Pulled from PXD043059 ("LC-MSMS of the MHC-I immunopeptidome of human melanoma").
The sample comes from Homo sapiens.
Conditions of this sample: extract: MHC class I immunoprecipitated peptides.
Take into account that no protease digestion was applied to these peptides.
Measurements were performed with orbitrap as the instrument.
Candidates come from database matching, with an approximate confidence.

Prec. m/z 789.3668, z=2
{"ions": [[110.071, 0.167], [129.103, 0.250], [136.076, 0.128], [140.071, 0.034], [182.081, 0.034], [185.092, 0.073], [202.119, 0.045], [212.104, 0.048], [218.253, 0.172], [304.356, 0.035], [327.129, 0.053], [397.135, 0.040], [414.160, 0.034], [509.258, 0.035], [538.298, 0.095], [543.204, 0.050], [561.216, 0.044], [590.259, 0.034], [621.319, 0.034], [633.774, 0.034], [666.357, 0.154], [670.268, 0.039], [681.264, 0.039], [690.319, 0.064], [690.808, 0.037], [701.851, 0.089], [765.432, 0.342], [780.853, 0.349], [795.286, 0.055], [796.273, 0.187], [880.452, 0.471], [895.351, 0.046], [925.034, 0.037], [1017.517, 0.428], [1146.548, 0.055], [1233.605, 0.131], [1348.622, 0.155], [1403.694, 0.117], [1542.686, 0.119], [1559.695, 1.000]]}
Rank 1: QTDSEHDVQRSLY
Match confidence: 0.99
Chemical formula: C65H100N20O26 | Error: +4.6 ppm | Matched intensity: 60% | Backbone bonds with an ion: 9 of 12 | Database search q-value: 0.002 | Protein: Protocadherin-19 (PCDH19, Q8TAB3) | Protein positions: 914-926 | Observed mass: 1576.719 Da | Stretches of unproven order: Q1-T2, R10-L12
Annotation: imm(H) 110.07 | imm(Y) 136.08 | y1 182.08 | a2 202.12 | b2-H2O 212.10 | b3-H2O 327.13 | b4-H2O 414.16 | y8 2+ 509.26 | y4 538.30 | b5-H2O 543.20 | b5 561.22 | b10-NH3 2+ 590.26 | b11-NH3 2+ 633.77 | y5 666.36 | b12-NH3 2+ 690.32 | y6 765.43 | parent-NH3 2+ 780.85 | b7-H2O 795.29 | b7-NH3 796.27 | y7 880.45 | b8-NH3 895.35 | y8 1017.52 | y9 1146.55 | y10 1233.61 | y11 1348.62